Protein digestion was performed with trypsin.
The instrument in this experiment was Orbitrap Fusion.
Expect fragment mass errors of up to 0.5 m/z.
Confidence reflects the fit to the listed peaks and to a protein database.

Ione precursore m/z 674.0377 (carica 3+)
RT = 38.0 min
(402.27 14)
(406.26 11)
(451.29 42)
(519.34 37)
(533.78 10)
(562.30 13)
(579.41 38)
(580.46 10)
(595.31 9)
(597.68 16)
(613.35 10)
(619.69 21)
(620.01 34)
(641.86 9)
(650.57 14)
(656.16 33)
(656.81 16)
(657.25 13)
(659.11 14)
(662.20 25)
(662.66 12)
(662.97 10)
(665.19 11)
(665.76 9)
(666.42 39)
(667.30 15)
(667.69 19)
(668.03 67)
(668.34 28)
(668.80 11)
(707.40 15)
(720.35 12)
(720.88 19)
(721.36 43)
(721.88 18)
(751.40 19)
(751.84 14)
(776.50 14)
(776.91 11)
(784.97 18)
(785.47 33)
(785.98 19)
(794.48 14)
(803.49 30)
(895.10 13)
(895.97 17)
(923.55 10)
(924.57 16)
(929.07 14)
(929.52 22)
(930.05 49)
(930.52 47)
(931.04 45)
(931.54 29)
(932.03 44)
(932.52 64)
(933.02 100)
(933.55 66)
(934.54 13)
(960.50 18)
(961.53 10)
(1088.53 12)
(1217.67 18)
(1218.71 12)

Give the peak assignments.
451.29 is y1, 579.41 is y2, 666.42 is y3, 803.49 is y4, 402.27 is y4^2, 932.52 is y5, 595.31 is y7^2, 751.40 is y10^2, 406.26 is b1, 519.34 is b2, 960.50 is b6, 1088.53 is b7, 1217.67 is b8, 721.36 is b10^2, 785.47 is b11^2, 776.50 is b11-H2O^2, 668.03 is prec-H2O^3, 580.46 is y2+i, 667.30 is y3+i, 961.53 is b6+i, 1218.71 is b8+i

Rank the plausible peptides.
[TMTpro]-TIPSQEQEHSQK[TMTpro]
Confidence: 99%

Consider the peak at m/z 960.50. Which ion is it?
At m/z 960.50: b6, corresponding to the first 6 residues (TIPSQE), charge 1+.

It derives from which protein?
Semenogelin II (A0A5F8AN13), residues 325 to 336 (shared; other genes: 2).